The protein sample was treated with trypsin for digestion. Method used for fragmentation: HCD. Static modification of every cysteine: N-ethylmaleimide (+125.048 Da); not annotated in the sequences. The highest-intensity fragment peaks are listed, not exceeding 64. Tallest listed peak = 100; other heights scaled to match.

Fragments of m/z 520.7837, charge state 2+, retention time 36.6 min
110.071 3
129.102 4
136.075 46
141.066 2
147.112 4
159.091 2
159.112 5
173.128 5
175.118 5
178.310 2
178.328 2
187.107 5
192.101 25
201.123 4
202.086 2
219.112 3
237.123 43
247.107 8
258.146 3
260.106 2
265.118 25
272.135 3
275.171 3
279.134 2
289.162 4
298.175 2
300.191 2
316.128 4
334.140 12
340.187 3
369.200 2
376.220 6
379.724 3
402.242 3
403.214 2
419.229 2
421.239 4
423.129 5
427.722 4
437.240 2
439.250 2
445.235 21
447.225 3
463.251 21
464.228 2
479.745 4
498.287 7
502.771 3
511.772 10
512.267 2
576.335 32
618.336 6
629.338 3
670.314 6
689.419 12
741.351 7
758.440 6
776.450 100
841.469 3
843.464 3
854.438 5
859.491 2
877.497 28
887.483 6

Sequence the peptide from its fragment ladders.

Precursor record: m/z 520.7837 | charge 2+ | neutral mass 1039.553 Da.

With water plus a proton (19.018) as the starting point, the y ladder from the C-terminus reads:
y1 147.112: +128.094 = K
y2 275.171: +128.059 = Q
y3 376.220: +101.049 = T
y4 463.251: +87.031 = S
y5 576.335: +113.084 = L/I
y6 689.419: +113.084 = L/I
y7 776.450: +87.031 = S
y8 877.497: +101.047 = T
Difference between MH+ and the last y ion: 163.06 = Y

Record: peptide YTSILSTQK, matched; mass 1039.555 Da, calculated. The steps do not tell L from I, so the letters chosen there are not shown by the ladders.

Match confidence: 99%
Annotated peaks: 129.10 y1-H2O; 136.08 imm. Y; 147.11 y1; 173.13 internal SI-CO; 201.12 internal SI; 237.12 a2; 247.11 b2-H2O; 258.15 y2-NH3; 265.12 b2; 275.17 y2; 334.14 b3-H2O; 376.22 y3; 379.72 y7-H2O²⁺; 439.25 y8²⁺; 445.24 y4-H2O; 447.23 b4-H2O; 463.25 y4; 512.27 prec-NH3²⁺; 576.34 y5; 689.42 y6; 758.44 y7-H2O; 776.45 y7; 859.49 y8-H2O; 877.50 y8